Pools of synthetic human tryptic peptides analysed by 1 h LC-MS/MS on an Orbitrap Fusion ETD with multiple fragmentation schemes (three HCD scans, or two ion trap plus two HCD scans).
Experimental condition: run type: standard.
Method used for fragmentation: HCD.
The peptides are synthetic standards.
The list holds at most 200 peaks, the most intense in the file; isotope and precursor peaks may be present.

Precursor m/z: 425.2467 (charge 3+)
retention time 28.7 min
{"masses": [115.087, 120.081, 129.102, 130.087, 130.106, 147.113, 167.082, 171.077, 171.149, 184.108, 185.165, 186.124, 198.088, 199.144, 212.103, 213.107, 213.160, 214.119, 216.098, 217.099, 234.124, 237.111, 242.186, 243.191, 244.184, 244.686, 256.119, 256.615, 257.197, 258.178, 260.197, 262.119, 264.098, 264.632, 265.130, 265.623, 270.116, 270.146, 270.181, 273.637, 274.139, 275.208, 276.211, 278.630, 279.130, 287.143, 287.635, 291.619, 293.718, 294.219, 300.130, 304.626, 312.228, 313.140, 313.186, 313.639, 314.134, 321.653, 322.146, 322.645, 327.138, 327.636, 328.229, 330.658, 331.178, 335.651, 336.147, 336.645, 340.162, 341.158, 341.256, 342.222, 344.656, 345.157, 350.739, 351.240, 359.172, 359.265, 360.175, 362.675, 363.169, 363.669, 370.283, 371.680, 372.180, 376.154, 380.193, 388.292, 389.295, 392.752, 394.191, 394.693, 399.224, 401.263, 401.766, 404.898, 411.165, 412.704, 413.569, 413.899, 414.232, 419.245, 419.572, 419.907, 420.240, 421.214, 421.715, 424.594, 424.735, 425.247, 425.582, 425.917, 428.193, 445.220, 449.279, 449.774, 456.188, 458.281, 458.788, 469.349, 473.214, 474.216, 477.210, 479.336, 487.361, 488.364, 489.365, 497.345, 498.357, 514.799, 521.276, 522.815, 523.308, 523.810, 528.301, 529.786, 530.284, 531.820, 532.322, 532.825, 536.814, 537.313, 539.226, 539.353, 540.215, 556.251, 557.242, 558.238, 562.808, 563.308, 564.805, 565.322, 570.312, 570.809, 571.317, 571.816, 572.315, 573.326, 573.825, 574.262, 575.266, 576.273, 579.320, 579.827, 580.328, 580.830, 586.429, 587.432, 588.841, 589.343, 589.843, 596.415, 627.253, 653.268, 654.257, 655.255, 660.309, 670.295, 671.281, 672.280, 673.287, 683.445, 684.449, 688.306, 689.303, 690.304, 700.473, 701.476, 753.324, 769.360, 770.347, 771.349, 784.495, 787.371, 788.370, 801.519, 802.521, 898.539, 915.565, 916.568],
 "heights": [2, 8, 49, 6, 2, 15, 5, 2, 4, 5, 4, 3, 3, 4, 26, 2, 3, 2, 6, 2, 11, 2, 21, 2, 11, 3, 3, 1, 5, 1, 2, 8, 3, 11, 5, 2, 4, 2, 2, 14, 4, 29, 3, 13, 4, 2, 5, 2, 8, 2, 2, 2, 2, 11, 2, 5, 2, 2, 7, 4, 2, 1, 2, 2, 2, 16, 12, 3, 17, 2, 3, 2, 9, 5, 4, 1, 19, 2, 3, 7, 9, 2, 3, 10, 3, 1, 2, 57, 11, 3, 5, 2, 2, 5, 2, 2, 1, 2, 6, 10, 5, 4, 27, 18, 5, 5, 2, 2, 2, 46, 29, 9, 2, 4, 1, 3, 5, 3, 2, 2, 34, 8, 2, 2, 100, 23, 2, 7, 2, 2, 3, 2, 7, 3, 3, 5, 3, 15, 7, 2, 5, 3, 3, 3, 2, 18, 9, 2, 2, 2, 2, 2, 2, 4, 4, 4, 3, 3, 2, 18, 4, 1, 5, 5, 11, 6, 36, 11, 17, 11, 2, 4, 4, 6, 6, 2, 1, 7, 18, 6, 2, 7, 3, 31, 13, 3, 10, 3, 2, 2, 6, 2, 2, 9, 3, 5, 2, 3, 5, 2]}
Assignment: PNFNTNVVLKK (prob. 99%)
Mods: none
Molecular formula: C58H96N16O16
Precursor error: -0.6 ppm
Matched intensity: 73%
Precursor neutral mass: 1272.718 Da
Stretches of unproven order: none
Fragment matches: 487.361 y4, 388.292 y3, 129.102 y1-H2O, 425.247 prec+++, 586.429 y5, 473.214 b4, 688.306 b6, 275.208 y2, 425.582 prec+++ isotope, 419.572 prec-NH3+++, 212.103 b2, 488.364 y4 isotope, 242.186 int LK, 359.172 b3, 556.251 b5-H2O, 671.281 b6-NH3, 574.262 b5, 419.907 prec-NH3+++ isotope, 588.841 y10++, 147.113 y1, 531.820 y9++, 689.303 b6 isotope, 589.343 y10++ isotope, 587.432 y5 isotope, 580.328 y10-NH3++, 389.295 y3 isotope, 234.124 int NF-CO, 244.184 y4++, 700.473 y6, 425.917 prec+++ 2nd isotope, 787.371 b7, 363.169 int FNT, 293.718 y5++, 120.081 imm. F, 262.119 int NF, 474.216 b4 isotope, 670.295 b6-H2O, 532.322 y9++ isotope, 523.308 y9-NH3++, 683.445 y6-NH3, 672.280 b6-NH3 isotope, 130.087 y1-NH3, 770.347 b7-NH3, 216.098 int NT, 580.830 y10-NH3++ isotope, 257.197 y2-H2O, 414.232 int TNVV, 184.108 a2, 420.240 prec-NH3+++ 2nd isotope, 915.565 y8, 345.157 int FNT-H2O, 456.188 b4-NH3, 401.263 y7++, 801.519 y7, 575.266 b5 isotope, 199.144 int VV, 350.739 y6++, 171.149 int VV-CO, 419.245 prec-H2O+++, 445.220 a4, 185.165 int VL-CO, 458.281 y8++, 360.175 b3 isotope, 276.211 y2 isotope, 701.476 y6 isotope, 449.774 y8-NH3++, 788.370 b7 isotope, 370.283 y3-H2O, 690.304 b6 2nd isotope, 523.810 y9-NH3++ isotope, 213.160 int VL, 198.088 int NT-H2O, 244.686 y4++ isotope, 186.124 int NV-CO, 392.752 y7-NH3++, 341.256 int VLK, 898.539 y8-NH3, 684.449 y6-NH3 isotope, 589.843 y10++ 2nd isotope, 469.349 y4-H2O, 489.365 y4 2nd isotope, 916.568 y8 isotope, 294.219 y5++ isotope, 217.099 int NT isotope, 522.815 y9-H2O++, 771.349 b7-NH3 isotope, 130.106 y1-H2O isotope, 312.228 int VVL, 477.210 int NFNT, 313.186 int NVV, 401.766 y7++ isotope, 213.107 b2 isotope, 243.191 int LK isotope, 784.495 y7-NH3, 769.360 b7-H2O, 532.825 y9++ 2nd isotope, 341.158 b3-H2O, 214.119 int NV, 802.521 y7 isotope, 673.287 b6-NH3 2nd isotope, 331.178 a3, 351.240 y6++ isotope, 660.309 a6, 258.178 y2-NH3, 576.273 b5 2nd isotope, 449.279 y8-H2O++